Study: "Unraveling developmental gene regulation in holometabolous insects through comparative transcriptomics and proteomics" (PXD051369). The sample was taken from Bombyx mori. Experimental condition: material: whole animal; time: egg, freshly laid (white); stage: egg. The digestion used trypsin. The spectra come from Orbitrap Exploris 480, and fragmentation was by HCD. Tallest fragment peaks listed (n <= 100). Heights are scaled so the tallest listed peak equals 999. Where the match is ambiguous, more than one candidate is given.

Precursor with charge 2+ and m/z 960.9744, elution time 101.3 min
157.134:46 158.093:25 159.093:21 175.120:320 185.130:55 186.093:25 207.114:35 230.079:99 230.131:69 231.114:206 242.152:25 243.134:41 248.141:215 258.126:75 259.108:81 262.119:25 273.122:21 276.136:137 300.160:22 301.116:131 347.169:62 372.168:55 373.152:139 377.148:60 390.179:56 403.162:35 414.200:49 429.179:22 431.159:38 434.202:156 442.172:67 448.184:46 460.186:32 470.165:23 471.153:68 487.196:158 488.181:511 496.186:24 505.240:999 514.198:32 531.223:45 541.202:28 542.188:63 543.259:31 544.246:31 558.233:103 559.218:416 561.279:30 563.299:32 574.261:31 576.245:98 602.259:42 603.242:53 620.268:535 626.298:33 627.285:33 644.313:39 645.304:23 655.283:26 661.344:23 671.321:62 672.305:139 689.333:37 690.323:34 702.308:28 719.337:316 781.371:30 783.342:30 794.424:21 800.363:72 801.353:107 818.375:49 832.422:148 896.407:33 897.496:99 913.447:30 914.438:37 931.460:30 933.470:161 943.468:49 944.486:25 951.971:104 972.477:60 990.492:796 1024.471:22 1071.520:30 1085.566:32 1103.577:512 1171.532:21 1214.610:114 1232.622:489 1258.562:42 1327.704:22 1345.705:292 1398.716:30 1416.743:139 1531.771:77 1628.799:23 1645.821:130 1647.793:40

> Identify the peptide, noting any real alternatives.
QFNDALELGTIVN[Deamidated]ASGDR
Confidence: high, 99%

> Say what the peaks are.
m/z 505.240: y5
m/z 990.492: y10
m/z 620.268: y6
m/z 1103.577: y11
m/z 488.181: b4-17
m/z 1232.622: y12
m/z 559.218: b5-17
m/z 175.120: y1
m/z 719.337: y7
m/z 1345.705: y13
m/z 248.141: a2
m/z 933.470: y9
m/z 487.196: b4-18
m/z 434.202: y4
m/z 832.422: y8
m/z 373.152: b3-17
m/z 1416.743: y14
m/z 672.305: b6-17
m/z 276.136: b2
m/z 301.116: internal NDA
m/z 1645.821: y16
m/z 1214.610: y12-18
m/z 801.353: b7-17
m/z 951.971: p-18^2
m/z 558.233: b5-18
m/z 230.079: internal ND
m/z 576.245: b5
m/z 259.108: b2-17
m/z 1531.771: y15
m/z 258.126: b2-18
m/z 800.363: b7-18
m/z 671.321: b6-18
m/z 347.169: y3
m/z 377.148: internal FND
m/z 972.477: y10-18
m/z 390.179: b3
m/z 185.130: internal AL
m/z 372.168: b3-18
m/z 603.242: y6-17
m/z 414.200: internal NDAL
m/z 818.375: b7
m/z 448.184: internal FNDA
m/z 157.134: internal AL-28
m/z 602.259: y6-18
m/z 243.134: internal LE
m/z 689.333: b6
m/z 914.438: b8-17
m/z 1085.566: y11-18
m/z 931.460: b8
m/z 1071.520: b10-18
m/z 913.447: b8-18
m/z 702.308: y7-17
m/z 158.093: y1-17
m/z 262.119: internal FN
m/z 1628.799: y16-17
m/z 1327.704: y13-18
m/z 273.122: y2-17

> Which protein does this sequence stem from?
Low molecular mass lipoprotein PBMHPC-23 (P09338), residues 224 to 241 (not unique: other genes encoding it, 2).

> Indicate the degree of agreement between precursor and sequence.
Error in ppm: +6.1 (calculated m/z 960.9685).

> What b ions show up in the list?
b2, b3, b5, b6, b7 and b8.